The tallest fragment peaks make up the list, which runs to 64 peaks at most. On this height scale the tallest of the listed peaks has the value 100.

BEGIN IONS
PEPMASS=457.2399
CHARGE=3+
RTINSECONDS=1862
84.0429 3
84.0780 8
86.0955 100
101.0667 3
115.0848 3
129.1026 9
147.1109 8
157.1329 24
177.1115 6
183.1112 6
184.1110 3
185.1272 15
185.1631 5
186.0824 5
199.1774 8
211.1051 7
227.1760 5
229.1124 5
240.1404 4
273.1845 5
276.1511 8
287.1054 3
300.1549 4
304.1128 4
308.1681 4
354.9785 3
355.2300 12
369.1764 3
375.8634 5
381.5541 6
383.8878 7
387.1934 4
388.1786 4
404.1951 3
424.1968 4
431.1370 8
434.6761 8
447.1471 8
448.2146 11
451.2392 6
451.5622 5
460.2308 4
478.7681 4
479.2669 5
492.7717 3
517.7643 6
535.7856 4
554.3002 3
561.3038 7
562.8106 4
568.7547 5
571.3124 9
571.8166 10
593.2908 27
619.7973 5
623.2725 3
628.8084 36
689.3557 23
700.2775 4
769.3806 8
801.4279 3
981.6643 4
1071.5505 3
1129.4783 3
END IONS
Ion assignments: imm. E-H2O (84.0429); imm. L/I (86.0955); y1-H2O (129.1026); y1 (147.1109); a2 (157.1329); b2 (185.1272); y2 (276.1511); b3 (300.1549); int(DST) (304.1128); b4-H2O (369.1764); b4 (387.1934); parent-H2O(3+) (451.2392); parent-NH3(3+) (451.5622); y9(2+) (535.7856); y10(2+) (593.2908); y11-H2O(2+) (619.7973); y11(2+) (628.8084); y6 (769.3806)
Candidate sequences:
  LADSTIHDLQEK 99%
PTMs: none | Formula: C58H96N16O22 | Mass error: +6.8 ppm | Bond coverage: 7 of 11 | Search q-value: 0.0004 | Protein: ferroxidase (L484_022224, W9R035) | Position in protein: 93-104 | Residues whose order the peaks leave open: T5-I6, H7-Q10

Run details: Organism: Morus alba. Sample details: material: suspension culture cells; extract: total protein, phenol extraction, tryptic digest; time: 24 h. For digestion, trypsin was used. Acquisition: CID on 6550 iFunnel Q-TOF LC/MS.